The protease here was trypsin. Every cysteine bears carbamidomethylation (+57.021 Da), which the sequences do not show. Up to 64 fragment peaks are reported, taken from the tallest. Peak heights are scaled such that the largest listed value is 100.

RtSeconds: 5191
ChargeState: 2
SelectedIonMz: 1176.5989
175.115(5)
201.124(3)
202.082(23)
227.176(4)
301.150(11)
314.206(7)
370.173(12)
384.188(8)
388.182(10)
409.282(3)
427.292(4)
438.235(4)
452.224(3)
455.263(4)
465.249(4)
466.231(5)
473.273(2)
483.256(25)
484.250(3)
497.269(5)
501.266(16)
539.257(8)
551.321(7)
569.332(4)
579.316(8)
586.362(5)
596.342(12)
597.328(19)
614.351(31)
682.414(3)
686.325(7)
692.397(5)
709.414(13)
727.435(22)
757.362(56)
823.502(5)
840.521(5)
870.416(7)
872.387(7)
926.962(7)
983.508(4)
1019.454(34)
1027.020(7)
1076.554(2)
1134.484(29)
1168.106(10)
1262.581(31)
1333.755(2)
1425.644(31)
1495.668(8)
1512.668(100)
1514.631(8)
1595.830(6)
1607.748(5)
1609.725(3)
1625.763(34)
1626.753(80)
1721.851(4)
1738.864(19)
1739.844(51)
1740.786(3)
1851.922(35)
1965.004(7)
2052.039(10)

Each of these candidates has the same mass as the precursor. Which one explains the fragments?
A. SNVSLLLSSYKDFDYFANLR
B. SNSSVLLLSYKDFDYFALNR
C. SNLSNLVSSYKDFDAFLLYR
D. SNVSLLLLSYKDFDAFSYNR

D, namely SNVSLLLLSYKDFDAFSYNR. How many b and y ions match? 11 for A, 1 for B, 1 for C and 22 for D.

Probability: 99%
Labelled peaks:
| m/z | ion |
|---|---|
| 201.124 | int. SL |
| 202.082 | b2 |
| 227.176 | int. LL |
| 301.150 | b3 |
| 314.206 | int. SLL |
| 370.173 | b4-H2O |
| 388.182 | b4 |
| 427.292 | int. SLLL |
| 452.224 | y3 |
| 473.273 | a5 |
| 483.256 | b5-H2O |
| 501.266 | b5 |
| 539.257 | y4 |
| 596.342 | b6-H2O |
| 597.328 | b6-NH3 |
| 614.351 | b6 |
| 686.325 | y5 |
| 727.435 | b7 |
| 757.362 | y6 |
| 840.521 | b8 |
| 872.387 | y7 |
| 1019.454 | y8 |
| 1134.484 | y9 |
| 1262.581 | y10 |
| 1425.644 | y11 |
| 1512.668 | y12 |
| 1595.830 | b14 |
| 1607.748 | y13-H2O |
| 1625.763 | y13 |
| 1851.922 | y15 |
| 1965.004 | y16 |
| 2052.039 | y17 |